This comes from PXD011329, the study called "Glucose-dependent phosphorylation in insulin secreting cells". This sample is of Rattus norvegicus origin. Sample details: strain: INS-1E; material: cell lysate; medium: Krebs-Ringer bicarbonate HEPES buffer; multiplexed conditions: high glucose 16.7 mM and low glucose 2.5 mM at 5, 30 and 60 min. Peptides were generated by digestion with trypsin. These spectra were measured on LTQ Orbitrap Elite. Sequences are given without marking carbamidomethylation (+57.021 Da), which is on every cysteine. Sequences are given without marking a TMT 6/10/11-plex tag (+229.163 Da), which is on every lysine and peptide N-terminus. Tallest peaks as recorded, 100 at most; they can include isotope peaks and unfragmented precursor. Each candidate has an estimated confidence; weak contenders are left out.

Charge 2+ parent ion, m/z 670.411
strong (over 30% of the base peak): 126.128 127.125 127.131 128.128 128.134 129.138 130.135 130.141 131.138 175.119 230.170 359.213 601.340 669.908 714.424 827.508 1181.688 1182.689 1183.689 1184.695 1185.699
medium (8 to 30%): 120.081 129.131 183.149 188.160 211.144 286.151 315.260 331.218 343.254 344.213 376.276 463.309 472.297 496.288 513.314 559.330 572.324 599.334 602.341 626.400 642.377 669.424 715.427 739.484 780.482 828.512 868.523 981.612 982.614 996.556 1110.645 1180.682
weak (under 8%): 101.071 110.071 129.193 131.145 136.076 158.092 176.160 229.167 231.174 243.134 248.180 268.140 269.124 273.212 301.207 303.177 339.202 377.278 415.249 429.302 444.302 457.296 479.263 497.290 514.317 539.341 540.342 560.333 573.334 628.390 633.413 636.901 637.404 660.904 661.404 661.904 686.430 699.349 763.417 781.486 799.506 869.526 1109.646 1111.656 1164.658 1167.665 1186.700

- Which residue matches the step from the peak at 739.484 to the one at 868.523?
  Between the peaks lies a gap of 129.039, matching glutamate (E), for which the residue mass is 129.043.

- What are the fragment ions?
  127.125 reporter, 230.170 intact tag, 129.138 reporter, 130.141 reporter, 128.134 reporter, 130.135 reporter, 128.128 reporter, 131.138 reporter, 127.131 reporter, 126.128 reporter, 714.424 b4, 175.119 y1, 601.340 b3, 827.508 b5, 359.213 b1, 513.314 y4, 496.288 y4-NH3, 981.612 y8, 286.151 y2-NH3, 715.427 b4 M+1, 739.484 y6, 828.512 b5 M+1, 868.523 y7, 331.218 a1, 472.297 b2, 129.131 reporter, 982.614 y8 M+1, 602.341 b3 M+1, 626.400 y5, 158.092 y1-NH3, 231.174 intact tag M+1, 339.202 PLQ internal, 444.302 a2, 661.904 precursor-NH3++, 686.430 a4, 303.177 y2, 497.290 y4-NH3 M+1, 869.526 y7 M+1, 661.404 precursor-H2O++, 514.317 y4 M+1, 101.071 imm(Q), 131.145 reporter

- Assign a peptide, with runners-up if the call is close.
  1) ELEIIPLQR: very high

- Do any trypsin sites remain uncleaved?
  No missed cleavages.

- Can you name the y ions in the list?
  y1, y2, y4, y5, y6, y7 and y8.

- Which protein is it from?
  Inositol monophosphatase 1 (Impa1, P97697), residues 265 to 273.